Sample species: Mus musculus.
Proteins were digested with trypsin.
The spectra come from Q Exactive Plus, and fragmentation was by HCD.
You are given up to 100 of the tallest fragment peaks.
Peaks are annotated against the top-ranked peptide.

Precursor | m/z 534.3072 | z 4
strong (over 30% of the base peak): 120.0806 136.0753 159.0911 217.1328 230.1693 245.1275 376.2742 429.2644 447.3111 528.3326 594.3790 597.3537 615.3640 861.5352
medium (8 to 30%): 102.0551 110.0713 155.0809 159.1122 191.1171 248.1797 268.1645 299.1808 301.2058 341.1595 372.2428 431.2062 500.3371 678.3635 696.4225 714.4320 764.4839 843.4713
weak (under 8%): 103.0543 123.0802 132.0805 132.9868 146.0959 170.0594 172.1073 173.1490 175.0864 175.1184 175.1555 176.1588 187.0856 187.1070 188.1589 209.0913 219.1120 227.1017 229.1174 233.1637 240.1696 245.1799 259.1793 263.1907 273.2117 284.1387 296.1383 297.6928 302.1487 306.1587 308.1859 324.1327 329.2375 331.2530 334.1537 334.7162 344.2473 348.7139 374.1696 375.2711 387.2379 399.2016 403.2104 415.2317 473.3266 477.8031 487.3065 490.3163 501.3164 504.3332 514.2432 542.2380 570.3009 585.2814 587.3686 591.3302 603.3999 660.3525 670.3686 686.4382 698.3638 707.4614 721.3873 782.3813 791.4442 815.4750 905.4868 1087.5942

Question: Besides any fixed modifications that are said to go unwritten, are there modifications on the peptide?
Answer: Modified: yes (a TMT 6/10/11-plex tag on the N-terminus and a TMT 6/10/11-plex tag on K16).

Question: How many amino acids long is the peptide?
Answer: A total of 16 residues.

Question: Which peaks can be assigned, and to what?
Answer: 376.27 is y1 | 447.31 is y2 | 594.38 is y3 | 297.69 is y3++ | 707.46 is y4 | 764.48 is y5 | 861.54 is y6 | 301.21 is b1 | 372.24 is b2 | 429.26 is b3 | 528.33 is b4 | 615.36 is b5 | 714.43 is b6 | 843.47 is b7 | 1087.59 is b9 | 597.35 is b5-H2O | 696.42 is b6-H2O | 273.21 is a1 | 344.25 is a2 | 500.34 is a4 | 587.37 is a5 | 686.44 is a6 | 815.48 is a7 | 155.08 is int PG | 159.11 is int VS-CO | 187.11 is int VS | 191.12 is int FA-CO | 209.09 is int EP-H2O | 217.13 is int PF-CO | 219.11 is int FA | 227.10 is int EP | 229.12 is int VE | 245.13 is int PF | 268.16 is int PGL | 284.14 is int WP | 306.16 is int FW-CO | 334.15 is int FW | 341.16 is int WPG | 374.17 is int EPF | 415.23 is int PGLF | 431.21 is int PFW | 585.28 is int PFWPG | 698.36 is int PFWPGL | 102.06 is immonium E | 120.08 is immonium F | 159.09 is immonium W | 230.17 is intact tag

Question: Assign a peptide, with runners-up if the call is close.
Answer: [+229.1629]-AAGVSVEPFWPGLFAK[+229.1629], probability 99%

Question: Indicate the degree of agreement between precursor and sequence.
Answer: Referenced to the computed m/z of 534.3080, the error is -1.5 ppm.

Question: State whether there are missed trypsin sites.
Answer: Zero missed sites.